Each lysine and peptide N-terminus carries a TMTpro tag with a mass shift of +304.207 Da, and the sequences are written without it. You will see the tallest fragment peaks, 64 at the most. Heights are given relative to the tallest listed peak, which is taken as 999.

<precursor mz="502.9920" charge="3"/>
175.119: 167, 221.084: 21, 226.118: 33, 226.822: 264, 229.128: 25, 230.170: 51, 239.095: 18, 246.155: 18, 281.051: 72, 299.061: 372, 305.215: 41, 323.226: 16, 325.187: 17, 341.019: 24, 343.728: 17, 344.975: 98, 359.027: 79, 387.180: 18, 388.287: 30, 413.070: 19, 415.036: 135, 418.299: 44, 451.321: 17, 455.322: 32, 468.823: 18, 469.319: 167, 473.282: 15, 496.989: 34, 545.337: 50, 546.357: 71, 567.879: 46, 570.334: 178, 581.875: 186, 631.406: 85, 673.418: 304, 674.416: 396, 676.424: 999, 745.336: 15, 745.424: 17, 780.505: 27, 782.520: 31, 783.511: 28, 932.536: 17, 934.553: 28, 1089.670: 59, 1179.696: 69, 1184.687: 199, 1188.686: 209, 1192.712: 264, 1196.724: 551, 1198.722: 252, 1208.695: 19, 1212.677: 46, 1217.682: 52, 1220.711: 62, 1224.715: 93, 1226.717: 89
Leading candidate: LSKPGAVAR
ID confidence: 99%
Monoisotopic mass: 1505.9539 Da; Precursor mass error: +0.2 ppm; Matched intensity: 18%; Bonds covered: 7 of 8; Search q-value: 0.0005; Precursor neutral mass: 1505.954 Da
Fragment assignments: y1 175.119, y2 246.155, y5 473.282, y6 570.334, y8 1089.670, y8(2+) 545.337, b1 418.299, b3(2+) 469.319, b5(2+) 546.357, b6(2+) 581.875, b7(2+) 631.406, y2-NH3 229.128, prec-H2O(3+) 496.989, cleaved tag 305.215

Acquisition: Digestion protease: trypsin. Data acquired on Orbitrap Fusion Lumos.